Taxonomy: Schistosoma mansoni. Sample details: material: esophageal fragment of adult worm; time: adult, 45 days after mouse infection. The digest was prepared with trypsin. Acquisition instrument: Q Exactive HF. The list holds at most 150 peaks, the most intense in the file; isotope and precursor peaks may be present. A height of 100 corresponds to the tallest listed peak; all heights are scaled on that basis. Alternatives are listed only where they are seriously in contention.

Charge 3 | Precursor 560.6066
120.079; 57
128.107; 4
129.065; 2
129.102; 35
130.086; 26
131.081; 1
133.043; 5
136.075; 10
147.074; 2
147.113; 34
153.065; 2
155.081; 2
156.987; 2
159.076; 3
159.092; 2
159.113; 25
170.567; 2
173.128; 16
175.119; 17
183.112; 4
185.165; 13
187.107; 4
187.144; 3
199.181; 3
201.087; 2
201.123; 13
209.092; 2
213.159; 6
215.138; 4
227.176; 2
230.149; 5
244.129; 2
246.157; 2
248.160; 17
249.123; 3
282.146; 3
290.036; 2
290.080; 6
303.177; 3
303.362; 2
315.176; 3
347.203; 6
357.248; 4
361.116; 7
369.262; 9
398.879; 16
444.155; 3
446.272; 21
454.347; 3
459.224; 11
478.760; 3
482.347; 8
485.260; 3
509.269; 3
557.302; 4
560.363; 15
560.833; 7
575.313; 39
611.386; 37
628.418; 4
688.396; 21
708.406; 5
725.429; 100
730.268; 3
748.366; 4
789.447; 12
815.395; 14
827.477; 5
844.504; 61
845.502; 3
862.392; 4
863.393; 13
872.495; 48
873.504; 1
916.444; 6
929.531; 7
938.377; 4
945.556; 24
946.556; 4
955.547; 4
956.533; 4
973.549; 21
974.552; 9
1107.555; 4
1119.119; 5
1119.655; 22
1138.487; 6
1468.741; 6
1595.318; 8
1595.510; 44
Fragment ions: {"575.313": "y5", "446.272": "y4", "688.396": "y6", "175.119": "y1", "185.165": "a2", "789.447": "y7", "347.203": "y3", "213.159": "b2", "133.043": "imm(C(cam))", "557.302": "y5-H2O", "1107.555": "y10", "246.157": "y2"}
Leading candidate: IVC[Carbamidomethyl]EATGC[Carbamidomethyl]TLEVTAR
Conf.: good
Molecular formula: C68H118N20O25S2
Theoretical neutral mass: 1678.8018 Da
Intensity explained: 15%
Bond coverage: 9 of 14
Protein: HTH La-type RNA-binding domain-containing protein (A0A3Q0KF80)
Location: 176-190
Protein's organism: Schistosoma mansoni
Observed mass: 1678.798 Da
Order not fixed by the main ion series: I1-V2, C3-A5, T6-C8
Probable second peptide in the scan: RLVLENFTK [z=2] - y1 147.113, y2 248.160, b3 369.262, b4 482.347, y4 509.269, b5 611.386, b6 725.429, b7 872.495, b8 973.549